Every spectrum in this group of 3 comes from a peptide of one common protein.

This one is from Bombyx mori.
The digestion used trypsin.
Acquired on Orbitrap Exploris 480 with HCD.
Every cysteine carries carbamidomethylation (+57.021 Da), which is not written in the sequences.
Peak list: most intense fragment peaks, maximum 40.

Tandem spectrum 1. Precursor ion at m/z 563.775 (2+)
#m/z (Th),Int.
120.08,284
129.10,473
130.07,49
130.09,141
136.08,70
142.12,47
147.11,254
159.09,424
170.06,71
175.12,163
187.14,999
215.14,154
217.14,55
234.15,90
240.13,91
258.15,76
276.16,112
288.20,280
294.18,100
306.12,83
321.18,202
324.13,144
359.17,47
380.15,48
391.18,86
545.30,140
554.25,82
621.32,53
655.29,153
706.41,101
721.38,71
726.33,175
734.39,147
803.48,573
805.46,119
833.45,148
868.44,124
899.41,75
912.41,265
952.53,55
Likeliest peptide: TIWATYDEK
Estimated confidence: 0.99
Peaks accounted for:
147.11 → y1 +K
276.16 → y2 +E
391.18 → y3 +D
554.25 → y4 +Y
655.29 → y5 +T
726.33 → y6 +A
912.41 → y7 +W
215.14 → b2 +TI
129.10 → y1-H2O
130.09 → y1-NH3
187.14 → a2
359.17 → internal WAT
380.15 → internal TYD
136.08 → Imm-Y
159.09 → Imm-W

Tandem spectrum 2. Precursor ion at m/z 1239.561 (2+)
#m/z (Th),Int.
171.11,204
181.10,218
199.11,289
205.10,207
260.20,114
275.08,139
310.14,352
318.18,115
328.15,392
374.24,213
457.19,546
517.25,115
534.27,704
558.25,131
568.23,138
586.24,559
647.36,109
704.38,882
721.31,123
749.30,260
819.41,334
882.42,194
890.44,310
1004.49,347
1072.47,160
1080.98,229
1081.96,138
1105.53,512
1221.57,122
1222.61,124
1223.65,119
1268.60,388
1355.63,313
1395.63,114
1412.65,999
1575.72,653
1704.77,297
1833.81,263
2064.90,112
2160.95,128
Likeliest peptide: FGLPTEEEYGSYTNADGICNIK
Estimated confidence: 0.99
Peaks accounted for:
260.20 → y2 +IK
374.24 → y3 +N
534.27 → y4 +C
647.36 → y5 +I
704.38 → y6 +G
819.41 → y7 +D
890.44 → y8 +A
1004.49 → y9 +N
1105.53 → y10 +T
1268.60 → y11 +Y
1355.63 → y12 +S
1412.65 → y13 +G
1575.72 → y14 +Y
1704.77 → y15 +E
1833.81 → y16 +E
2160.95 → y19 +PTE
1080.98 → y19^2
205.10 → b2 +FG
318.18 → b3 +L
517.25 → y4-NH3
1395.63 → y13-NH3
1072.47 → y19-NH3^2
171.11 → internal GL
181.10 → internal PT-H2O
199.11 → internal PT
275.08 → internal CN
310.14 → internal PTE-H2O
328.15 → internal PTE
457.19 → internal PTEE
586.24 → internal PTEEE
749.30 → internal PTEEEY

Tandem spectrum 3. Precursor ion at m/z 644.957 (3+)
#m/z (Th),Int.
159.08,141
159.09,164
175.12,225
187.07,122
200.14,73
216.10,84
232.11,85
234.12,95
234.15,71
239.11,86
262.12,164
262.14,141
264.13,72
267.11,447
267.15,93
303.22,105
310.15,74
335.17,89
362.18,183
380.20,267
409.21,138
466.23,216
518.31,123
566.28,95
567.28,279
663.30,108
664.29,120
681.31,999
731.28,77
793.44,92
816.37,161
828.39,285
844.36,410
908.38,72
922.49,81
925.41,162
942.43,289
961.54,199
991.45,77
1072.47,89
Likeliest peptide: HEIWDYFNFNTGFDK
Estimated confidence: 0.99
Peaks accounted for:
262.14 → y2 +DK
409.21 → y3 +F
466.23 → y4 +G
567.28 → y5 +T
828.39 → y7 +FN
942.43 → y8 +N
267.11 → b2 +HE
380.20 → b3 +I
566.28 → b4 +W
681.31 → b5 +D
844.36 → b6 +Y
991.45 → b7 +F
664.29 → y6-NH3
925.41 → y8-NH3
1072.47 → y9-NH3
362.18 → b3-H2O
663.30 → b5-H2O
239.11 → a2
816.37 → a6
159.08 → internal TG
216.10 → internal NT
262.12 → internal FN
159.09 → Imm-W

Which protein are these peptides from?
Cathepsin L like protein (catL-like, B5BSX3).

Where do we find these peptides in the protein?
TIWATYDEK (153-161), HEIWDYFNFNTGFDK (185-199), FGLPTEEEYGSYTNADGICNIK (412-433).

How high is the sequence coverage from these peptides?
Out of 547 residues, 46; that is 8%.